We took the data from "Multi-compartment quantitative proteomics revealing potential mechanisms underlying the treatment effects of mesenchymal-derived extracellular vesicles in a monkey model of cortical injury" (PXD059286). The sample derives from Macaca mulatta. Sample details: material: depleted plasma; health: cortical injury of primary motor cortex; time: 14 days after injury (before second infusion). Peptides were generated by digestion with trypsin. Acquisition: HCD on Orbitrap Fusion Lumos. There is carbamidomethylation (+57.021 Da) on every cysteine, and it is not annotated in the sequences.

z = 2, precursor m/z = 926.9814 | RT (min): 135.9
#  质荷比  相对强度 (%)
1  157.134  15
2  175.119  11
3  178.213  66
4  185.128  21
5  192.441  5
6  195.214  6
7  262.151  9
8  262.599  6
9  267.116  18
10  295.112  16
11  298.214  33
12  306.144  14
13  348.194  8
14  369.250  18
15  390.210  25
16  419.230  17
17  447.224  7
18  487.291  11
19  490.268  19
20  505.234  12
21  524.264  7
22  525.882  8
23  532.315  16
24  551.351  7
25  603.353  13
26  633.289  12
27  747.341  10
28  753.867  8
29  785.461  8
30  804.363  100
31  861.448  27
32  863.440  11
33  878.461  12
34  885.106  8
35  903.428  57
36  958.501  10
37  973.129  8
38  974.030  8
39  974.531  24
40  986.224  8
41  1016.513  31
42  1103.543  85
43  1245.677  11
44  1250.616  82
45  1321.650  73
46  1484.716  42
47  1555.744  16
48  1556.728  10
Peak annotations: 175.119 is y1 +R, 262.151 is y2 +S, 390.210 is y3 +Q, 505.234 is y4 +D, 633.289 is y5 +Q, 747.341 is y6 +N, 804.363 is y7 +G, 903.428 is y8 +V, 1016.513 is y9 +L, 1103.543 is y10 +S, 1250.616 is y11 +F, 1321.650 is y12 +A, 1484.716 is y13 +Y, 1555.744 is y14 +A, 185.128 is b2 +AL, 298.214 is b3 +L, 369.250 is b4 +A, 532.315 is b5 +Y, 603.353 is b6 +A, 157.134 is a2, 306.144 is AYA internal, 348.194 is LAY internal, 419.230 is LAYA internal
Peptide: ALLAYAFSLVGNQDQSR
Estimated probability: 99%
Alternatives: none in contention
Molecular formula: C82H129N23O26 | Backbone bonds with an ion: 15 of 16 | Protein: PZP alpha-2-macroglobulin like (LOC100430319, A0A1D5QF45) | Position in protein: 1155-1171 | Protein's organism: Macaca mulatta | Neutral mass: 1851.948 Da | Residues the ladder does not order: A1-L2